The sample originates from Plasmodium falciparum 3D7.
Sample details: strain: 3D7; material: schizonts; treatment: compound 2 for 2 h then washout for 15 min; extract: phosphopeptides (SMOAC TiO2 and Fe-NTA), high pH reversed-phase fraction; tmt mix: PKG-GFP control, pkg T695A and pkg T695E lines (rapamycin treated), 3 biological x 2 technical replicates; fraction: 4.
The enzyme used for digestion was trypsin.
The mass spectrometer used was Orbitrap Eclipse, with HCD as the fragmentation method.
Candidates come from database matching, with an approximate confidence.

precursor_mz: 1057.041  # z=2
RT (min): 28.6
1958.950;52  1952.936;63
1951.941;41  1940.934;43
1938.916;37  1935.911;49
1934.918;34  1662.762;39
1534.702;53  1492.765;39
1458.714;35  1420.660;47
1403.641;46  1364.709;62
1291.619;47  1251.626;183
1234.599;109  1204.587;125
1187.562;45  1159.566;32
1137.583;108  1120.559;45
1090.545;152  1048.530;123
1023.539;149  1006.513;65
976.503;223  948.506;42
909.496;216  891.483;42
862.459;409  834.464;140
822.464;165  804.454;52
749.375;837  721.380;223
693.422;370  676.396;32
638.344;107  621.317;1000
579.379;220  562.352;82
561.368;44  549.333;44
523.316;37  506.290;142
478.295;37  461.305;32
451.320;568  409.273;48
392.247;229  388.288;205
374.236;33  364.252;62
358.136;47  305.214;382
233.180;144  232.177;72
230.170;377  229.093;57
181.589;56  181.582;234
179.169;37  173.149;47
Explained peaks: internal-NN (229.093); cleaved tag (305.214); internal-NDQ (358.136); a1 (364.252); b1 (392.247); y1 (451.320); a2 (478.295); b2 (506.290); y2-H2O (561.368); y2-NH3 (562.352); y2 (579.379); b3 (621.317); y3-NH3 (676.396); y3 (693.422); a4 (721.380); b4 (749.375); y4-H2O (804.454); y4 (822.464); a5 (834.464); b5 (862.459); y5-H2O (891.483); y5 (909.496); a6 (948.506); b6 (976.503); y6-NH3 (1006.513); y6 (1023.539); parent-NH3^2 (1048.530); b7 (1090.545); y7-NH3 (1120.559); y7 (1137.583); b8-NH3 (1187.562); b8 (1204.587); y8-NH3 (1234.599); y8 (1251.626); b9 (1291.619); y9 (1364.709); b10-NH3 (1403.641); b10 (1420.660); y10 (1492.765); b11 (1534.702); b12 (1662.762)
Top hit: [+304.2071]-SNDQINNNSENQK[+304.2071]
Certainty: near certain, 99%
Formula: C73[13C]14H143N23[15N]4O33
Theoretical neutral mass: 2112.0693 Da
Matched intensity: 79%
Bond coverage: 12 of 12
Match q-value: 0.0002
Protein's organism: Plasmodium falciparum
Observed mass: 2112.067 Da
Residues the ladder does not order: none